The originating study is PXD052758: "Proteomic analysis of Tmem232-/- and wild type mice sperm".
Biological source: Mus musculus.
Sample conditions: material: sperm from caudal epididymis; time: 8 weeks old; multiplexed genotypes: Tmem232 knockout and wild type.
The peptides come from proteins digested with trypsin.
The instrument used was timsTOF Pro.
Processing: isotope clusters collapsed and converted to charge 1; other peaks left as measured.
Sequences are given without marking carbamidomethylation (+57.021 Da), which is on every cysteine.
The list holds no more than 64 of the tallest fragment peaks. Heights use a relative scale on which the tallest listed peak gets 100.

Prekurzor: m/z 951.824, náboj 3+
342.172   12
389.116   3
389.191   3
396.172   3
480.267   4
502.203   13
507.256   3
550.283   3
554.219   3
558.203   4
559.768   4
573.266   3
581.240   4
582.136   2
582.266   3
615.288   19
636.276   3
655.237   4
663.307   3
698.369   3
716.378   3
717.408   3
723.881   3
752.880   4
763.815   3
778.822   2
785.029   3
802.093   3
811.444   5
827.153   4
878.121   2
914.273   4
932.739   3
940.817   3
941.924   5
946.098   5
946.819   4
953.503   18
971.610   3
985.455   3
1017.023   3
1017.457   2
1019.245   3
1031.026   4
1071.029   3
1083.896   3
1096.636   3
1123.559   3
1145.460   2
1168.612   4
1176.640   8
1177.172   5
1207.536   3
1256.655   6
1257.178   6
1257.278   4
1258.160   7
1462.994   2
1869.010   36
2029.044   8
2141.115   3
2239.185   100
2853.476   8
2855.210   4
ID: NNLCLPICPPNIESMEILGTKVNVK
Certainty: high
Molecular formula: C123H209N33O38S3
Calculated monoisotopic mass: 2852.4598 Da
Cleavages seen: 6 of 24
Taxon: Mus musculus
Residues whose order the peaks leave open: N1-L3, P6-I7, P9-E16, I17-K25
Fragment annotation: y9 = 971.610, y17 = 1869.010, y18 = 2029.044, y20 = 2239.185, y21^2 = 1176.640, y22^2 = 1256.655, b3 = 342.172, b4 = 502.203, b5 = 615.288, b8 = 985.455